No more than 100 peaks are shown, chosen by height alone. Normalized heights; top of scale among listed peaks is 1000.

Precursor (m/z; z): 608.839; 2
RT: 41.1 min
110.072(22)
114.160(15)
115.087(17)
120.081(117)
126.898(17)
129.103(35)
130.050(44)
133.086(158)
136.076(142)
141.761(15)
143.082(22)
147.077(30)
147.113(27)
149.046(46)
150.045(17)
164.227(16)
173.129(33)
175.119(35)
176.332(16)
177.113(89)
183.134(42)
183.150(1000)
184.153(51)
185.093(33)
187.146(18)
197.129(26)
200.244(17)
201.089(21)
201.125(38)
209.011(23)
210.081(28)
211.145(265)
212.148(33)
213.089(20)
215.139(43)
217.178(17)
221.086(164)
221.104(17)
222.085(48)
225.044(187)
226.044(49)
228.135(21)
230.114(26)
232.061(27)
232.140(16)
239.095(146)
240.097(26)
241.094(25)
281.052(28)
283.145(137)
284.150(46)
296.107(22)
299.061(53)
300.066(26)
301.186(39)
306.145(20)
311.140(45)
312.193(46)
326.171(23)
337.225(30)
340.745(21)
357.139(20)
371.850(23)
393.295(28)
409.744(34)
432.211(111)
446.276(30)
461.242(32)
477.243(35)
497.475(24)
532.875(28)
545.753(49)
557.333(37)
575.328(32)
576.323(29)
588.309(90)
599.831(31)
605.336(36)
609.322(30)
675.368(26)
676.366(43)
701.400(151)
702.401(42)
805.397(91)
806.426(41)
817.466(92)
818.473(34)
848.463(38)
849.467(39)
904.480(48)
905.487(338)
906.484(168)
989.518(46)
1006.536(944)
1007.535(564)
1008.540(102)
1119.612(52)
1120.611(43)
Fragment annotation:
- 147.077: y1+
- 432.211: y4+
- 588.309: y5+
- 701.400: y6+
- 848.463: y7+
- 905.487: y8+
- 1006.536: y9+
- 1119.612: y10+
- 211.145: b2+
- 312.193: b3+
- 130.050: y1-NH3+
- 230.114: y2-H2O+
- 989.518: y9-NH3+
- 183.150: a2+
- 599.831: precursor-H2O++
- 185.093: int(PS)
- 187.146: int(IT-CO)
- 197.129: int(IT-H2O)
- 215.139: int(IT)
- 306.145: int(TGF)
- 120.081: Imm-F
- 184.153: a2+ iso1
- 212.148: b2+ iso1
- 702.401: y6+ iso1
- 849.467: y7+ iso1
- 906.484: y8+ iso1
- 1007.535: y9+ iso1
- 1008.540: y9+ iso2
- 1120.611: y10+ iso1
First choice: PITGFLRPSTQ (prob. 99%)
Mods: none
Theoretical neutral mass: 1215.6612 Da
Intensity explained: 60%
Protein match: Tetratricopeptide repeat protein 8 (TTC8, Q8TAM2)
Position in protein: 118-128
Protein's organism: Homo sapiens
Neutral mass: 1215.663 Da

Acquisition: Sample source (organism): Homo sapiens. These are HCD spectra.